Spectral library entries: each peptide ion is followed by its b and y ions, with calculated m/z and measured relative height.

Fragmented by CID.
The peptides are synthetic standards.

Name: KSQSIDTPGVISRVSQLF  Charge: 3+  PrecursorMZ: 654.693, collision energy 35
216.1161	5	b4^2
216.1343	5	b2
279.1703	75	y2
330.1716	2	b6^2
344.1928	1	b3
375.2189	1	y6^2
407.2289	27	y3
429.2218	2	b8^2
431.2249	1	b4
475.2769	11	y8^2
494.2609	29	y4
507.2667	28	b10^2
524.8111	4	y9^2
544.3090	4	b5
553.3218	3	y10^2
563.8088	32	b11^2
593.3293	32	y5
601.8482	9	y11^2
607.3248	10	b12^2
659.3359	1	b6
685.3754	61	b13^2
709.8856	2	y13^2
734.9095	198	b14^2
749.4304	8	y6
760.3835	4	b7
766.4276	3	y14^2
778.4255	184	b15^2
809.9436	1	y15^2
836.4625	20	y7
842.4548	999	b16^2
857.4363	1	b8
898.9969	575	b17^2
914.4578	4	b9
917.4889	3	y17^2
949.5466	7	y8
1013.5262	10	b10
1048.6150	1	y9
1126.6102	2	b11
1555.8439	1	b15

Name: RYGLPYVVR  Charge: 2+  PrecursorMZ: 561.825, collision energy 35
175.1190	374	y1
274.1874	36	y2
294.1686	59	b5^2
317.1896	13	y5^2
320.1717	23	b2
373.2558	19	y3
373.7316	19	y6^2
375.7003	12	b6^2
377.1932	38	b3
402.2423	10	y7^2
425.2345	97	b7^2
474.7687	39	b8^2
483.7740	7	y8^2
490.2773	272	b4
536.3191	32	y4
587.3300	35	b5
633.3719	381	y5
746.4559	57	y6
750.3933	420	b6
803.4774	344	y7
849.4617	743	b7
948.5302	999	b8
966.5407	865	y8

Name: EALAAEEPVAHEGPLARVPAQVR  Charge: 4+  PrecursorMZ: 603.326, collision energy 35
175.1190	1	y1
201.0870	14	b2
237.1452	1	y4^2
274.1874	1	y2
314.1711	17	b3
369.5646	7	y10^3
385.2082	19	b4
388.5718	1	y11^3
402.2459	1	y3
413.2563	3	y7^2
448.7749	3	y8^2
456.2453	15	b5
473.2831	2	y4
477.2723	20	y13^3
505.3169	2	y9^2
533.9741	7	y15^3
553.8433	210	y10^2
559.7775	7	b11^2
566.3250	126	y16^3
570.3358	21	y5
581.3004	6	b17^3
582.3540	54	y11^2
585.2878	42	b6
609.3392	28	y17^3
614.3232	1	b18^3
624.2988	1	b12^2
646.6742	124	b19^3
646.8753	124	y12^2
652.3535	661	y18^3
652.8095	422	b13^2
676.0325	999	y19^3
699.7115	412	y20^3
701.3359	20	b14^2
714.3304	8	b7
715.4048	32	y13^2
737.4062	170	y21^3
746.0622	2	b22^3
750.9233	16	y14^2
757.8779	4	b15^2
761.0852	9	y22^3
793.3965	1	b16^2
800.4575	7	y15^2
848.9839	10	y16^2
910.4517	1	b9
913.5052	3	y17^2
969.5076	1	b19^2
981.4888	1	b10
1106.6793	1	y10
1118.5476	1	b11
1118.5897	1	b22^2

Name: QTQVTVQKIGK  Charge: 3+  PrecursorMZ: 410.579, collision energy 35
147.1128	8	y1
159.1128	1	y3^2
204.1343	17	y2
223.1603	17	y4^2
230.1135	17	b2
287.1896	31	y5^2
317.2183	21	y3
336.7238	143	y6^2
358.1721	8	b3
387.2476	999	y7^2
436.7818	228	y8^2
445.3133	30	y4
457.2405	7	b4
457.2587	7	b8^2
500.8111	104	y9^2
513.8007	9	b9^2
542.3115	45	b10^2
551.3350	55	y10^2
558.2882	22	b5
573.3719	101	y5
657.3566	2	b6
672.4403	24	y6
773.4880	8	y7
785.4152	4	b7
872.5564	1	y8
913.5101	1	b8

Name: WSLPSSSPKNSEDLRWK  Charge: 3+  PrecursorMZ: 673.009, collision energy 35
245.1503	2	y3^2
274.1186	39	b2
301.6923	19	y4^2
333.1921	4	y2
359.2057	8	y5^2
387.2027	24	b3
423.7271	1	y6^2
467.2431	7	y7^2
484.2554	3	b4
485.7533	2	b9^2
489.2932	7	y3
524.2645	6	y8^2
571.2875	5	b5
586.2908	8	b11^2
588.3120	7	y9^2
602.3773	46	y4
636.8384	27	y10^2
658.3195	22	b6
680.3544	21	y11^2
708.3255	7	b13^2
717.4042	17	y5
723.8704	37	y12^2
745.3515	2	b7
767.3864	30	y13^2
815.9128	999	y14^2
842.4043	1	b8
842.9181	9	b15^2
846.4468	7	y6
872.4548	378	y15^2
915.9709	191	y16^2
933.4789	7	y7
935.9578	44	b16^2
970.4993	1	b9
1047.5217	6	y8
1084.5422	1	b10
1171.5742	1	b11
1175.6167	1	y9
1272.6696	2	y10
1300.6168	1	b12
1359.7015	1	y11
1415.6438	2	b13
1446.7335	1	y12
1533.7656	1	y13